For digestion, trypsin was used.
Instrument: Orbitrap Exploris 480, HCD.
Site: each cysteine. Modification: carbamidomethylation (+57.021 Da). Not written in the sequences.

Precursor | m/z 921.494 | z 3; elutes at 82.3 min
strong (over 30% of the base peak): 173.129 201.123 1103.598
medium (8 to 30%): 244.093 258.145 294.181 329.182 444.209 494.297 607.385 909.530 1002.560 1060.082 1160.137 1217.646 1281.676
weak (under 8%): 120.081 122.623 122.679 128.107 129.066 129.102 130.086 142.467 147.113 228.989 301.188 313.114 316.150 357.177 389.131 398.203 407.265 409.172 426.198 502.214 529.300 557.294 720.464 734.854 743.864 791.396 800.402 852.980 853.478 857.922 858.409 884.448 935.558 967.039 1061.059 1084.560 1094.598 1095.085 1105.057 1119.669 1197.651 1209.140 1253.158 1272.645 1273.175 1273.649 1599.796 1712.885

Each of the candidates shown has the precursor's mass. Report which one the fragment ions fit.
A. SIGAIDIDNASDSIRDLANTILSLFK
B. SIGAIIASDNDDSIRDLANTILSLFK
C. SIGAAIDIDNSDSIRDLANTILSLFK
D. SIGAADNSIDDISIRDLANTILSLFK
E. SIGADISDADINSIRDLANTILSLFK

E: SIGADISDADINSIRDLANTILSLFK. Count the b and y ions that match: 17 for A, 15 for B, 15 for C, 14 for D and 23 for E.

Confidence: 99%
Fragment annotation: [(120.081, "immonium F"), (129.066, "internal GA"), (129.102, "y1-H2O"), (130.086, "y1-NH3"), (147.113, "y1"), (173.129, "a2"), (201.123, "b2"), (244.093, "internal GAD"), (258.145, "b3"), (294.181, "y2"), (301.188, "a4"), (316.150, "internal DIS"), (329.182, "b4"), (357.177, "internal IGAD"), (389.131, "internal SDAD"), (407.265, "y3"), (426.198, "b5-H2O"), (444.209, "b5"), (494.297, "y4"), (529.300, "a6"), (557.294, "b6"), (607.385, "y5"), (720.464, "y6"), (852.980, "y15^2+"), (853.478, "y15^2+ iso1"), (909.530, "y16^2+"), (935.558, "y8"), (967.039, "y17^2+"), (1002.560, "y18^2+"), (1060.082, "y19^2+"), (1095.085, "y20-NH3^2+"), (1103.598, "y20^2+"), (1119.669, "y10"), (1160.137, "y21^2+"), (1209.140, "y22-NH3^2+"), (1217.646, "y22^2+"), (1253.158, "y23^2+"), (1273.175, "y24-NH3^2+"), (1281.676, "y24^2+")]